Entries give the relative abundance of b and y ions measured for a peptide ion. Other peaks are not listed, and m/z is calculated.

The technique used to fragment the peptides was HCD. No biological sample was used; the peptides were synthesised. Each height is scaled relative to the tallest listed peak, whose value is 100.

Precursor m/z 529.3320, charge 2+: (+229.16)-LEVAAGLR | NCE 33
mz[175.119]=95[y1]  mz[288.203]=3[y2]  mz[343.254]=30[b1]  mz[345.224]=6[y3]  mz[416.262]=10[y4]
mz[472.297]=49[b2]  mz[487.299]=14[y5]  mz[571.365]=25[b3]  mz[586.367]=37[y6]  mz[642.402]=48[b4]
mz[713.440]=34[b5]  mz[715.410]=47[y7]  mz[770.461]=100[b6]  mz[883.545]=32[b7]

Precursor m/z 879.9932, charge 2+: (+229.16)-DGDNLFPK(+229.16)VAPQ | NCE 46
mz[147.076]=13[y1]  mz[244.129]=28[y2]  mz[315.166]=3[y3]  mz[345.197]=25[b1]  mz[402.219]=7[b2]
mz[517.246]=95[b3]  mz[631.289]=100[b4]  mz[673.379]=10[b8^2]  mz[722.914]=2[b9^2]  mz[744.373]=49[b5]
mz[771.493]=1[y5]  mz[868.545]=3[y6]  mz[891.441]=28[b6]  mz[988.494]=3[b7]

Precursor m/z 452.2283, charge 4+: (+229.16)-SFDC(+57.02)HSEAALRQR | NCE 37
mz[175.119]=46[y1]  mz[303.178]=10[y2]  mz[317.202]=17[b1]  mz[356.528]=17[y9^3]  mz[357.722]=23[y6^2]
mz[409.872]=6[y10^3]  mz[422.243]=18[y7^2]  mz[464.271]=23[b2]  mz[465.759]=100[y8^2]  mz[482.213]=4[b6^2]
mz[534.289]=21[y9^2]  mz[546.734]=5[b7^2]  mz[579.298]=86[b3]  mz[614.304]=4[y10^2]  mz[671.818]=5[y11^2]
mz[739.328]=25[b4]

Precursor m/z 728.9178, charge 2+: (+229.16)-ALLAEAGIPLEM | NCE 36
mz[150.058]=4[y1]  mz[279.101]=8[y2]  mz[301.207]=6[b1]  mz[392.185]=4[y3]  mz[414.291]=13[b2]
mz[489.238]=30[y4]  mz[527.375]=18[b3]  mz[598.413]=18[b4]  mz[727.455]=28[b5]  mz[798.492]=20[b6]
mz[855.514]=100[b7]  mz[968.598]=23[b8]

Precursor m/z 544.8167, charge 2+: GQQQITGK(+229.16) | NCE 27
mz[186.087]=8[b2]  mz[314.146]=13[b3]  mz[376.276]=6[y1]  mz[433.297]=40[y2]  mz[442.204]=11[b4]
mz[452.277]=6[y6^2]  mz[534.345]=100[y3]  mz[555.289]=15[b5]  mz[647.429]=32[y4]  mz[656.336]=5[b6]
mz[775.488]=13[y5]  mz[903.546]=3[y6]

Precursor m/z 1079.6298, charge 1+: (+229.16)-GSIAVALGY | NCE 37
mz[239.103]=1[y2]  mz[287.192]=5[b1]  mz[374.224]=29[b2]  mz[487.308]=43[b3]  mz[558.345]=100[b4]
mz[657.413]=55[b5]  mz[728.450]=39[b6]  mz[841.534]=5[b7]  mz[898.556]=2[b8]

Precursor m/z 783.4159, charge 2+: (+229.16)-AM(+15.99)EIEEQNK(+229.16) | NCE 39
mz[301.207]=100[b1]  mz[376.276]=65[y1]  mz[448.243]=8[b2]  mz[490.319]=47[y2]  mz[577.285]=25[b3]
mz[618.377]=69[y3]  mz[690.369]=13[b4]  mz[747.420]=58[y4]  mz[819.412]=10[b5]  mz[876.462]=52[y5]
mz[948.455]=9[b6]  mz[989.547]=27[y6]  mz[1076.513]=8[b7]  mz[1118.589]=17[y7]